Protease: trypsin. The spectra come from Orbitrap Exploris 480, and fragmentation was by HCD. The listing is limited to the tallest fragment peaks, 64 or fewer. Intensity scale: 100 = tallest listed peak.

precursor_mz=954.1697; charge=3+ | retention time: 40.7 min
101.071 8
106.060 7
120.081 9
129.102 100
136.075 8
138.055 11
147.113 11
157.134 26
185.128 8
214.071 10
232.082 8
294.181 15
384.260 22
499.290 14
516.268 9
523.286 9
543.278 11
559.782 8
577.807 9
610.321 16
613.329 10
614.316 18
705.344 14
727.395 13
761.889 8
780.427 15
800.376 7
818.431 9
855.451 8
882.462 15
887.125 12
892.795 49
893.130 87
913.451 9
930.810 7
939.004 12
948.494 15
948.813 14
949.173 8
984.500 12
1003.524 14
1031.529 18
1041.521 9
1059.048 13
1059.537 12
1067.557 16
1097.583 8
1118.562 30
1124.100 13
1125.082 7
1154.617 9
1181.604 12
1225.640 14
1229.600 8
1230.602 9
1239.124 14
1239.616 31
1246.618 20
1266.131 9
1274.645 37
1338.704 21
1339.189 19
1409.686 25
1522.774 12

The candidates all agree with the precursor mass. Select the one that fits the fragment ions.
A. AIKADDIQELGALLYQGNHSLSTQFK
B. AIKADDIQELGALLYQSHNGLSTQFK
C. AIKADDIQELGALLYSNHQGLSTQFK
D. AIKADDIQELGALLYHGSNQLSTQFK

Candidate B.

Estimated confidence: high
Fragment assignments: 101.071 -> immonium Q, 120.081 -> immonium F, 129.102 -> y1-H2O, 136.075 -> immonium Y, 147.113 -> y1, 157.134 -> a2, 185.128 -> b2, 294.181 -> y2, 384.260 -> b4, 499.290 -> b5, 516.268 -> y9^2, 523.286 -> y4, 559.782 -> y10^2, 577.807 -> b11^2, 610.321 -> y5, 613.329 -> b12^2, 614.316 -> b6, 705.344 -> y12^2, 727.395 -> b7, 761.889 -> y13^2, 780.427 -> y7, 818.431 -> y14^2, 855.451 -> b8, 882.462 -> y16^2, 892.795 -> y24^3, 893.130 -> y24^3 13C, 939.004 -> y17^2, 948.494 -> precursor-NH3^3, 984.500 -> b9, 1003.524 -> y18^2, 1031.529 -> y9, 1059.048 -> y19-NH3^2, 1067.557 -> y19^2, 1097.583 -> b10, 1118.562 -> y10, 1124.100 -> y20^2, 1154.617 -> b11, 1181.604 -> y21^2, 1225.640 -> b12, 1229.600 -> y11-NH3, 1230.602 -> y22-NH3^2, 1239.124 -> y22^2, 1239.616 -> y22^2 13C, 1246.618 -> y11, 1266.131 -> y23-NH3^2, 1274.645 -> y23^2, 1409.686 -> y12, 1522.774 -> y13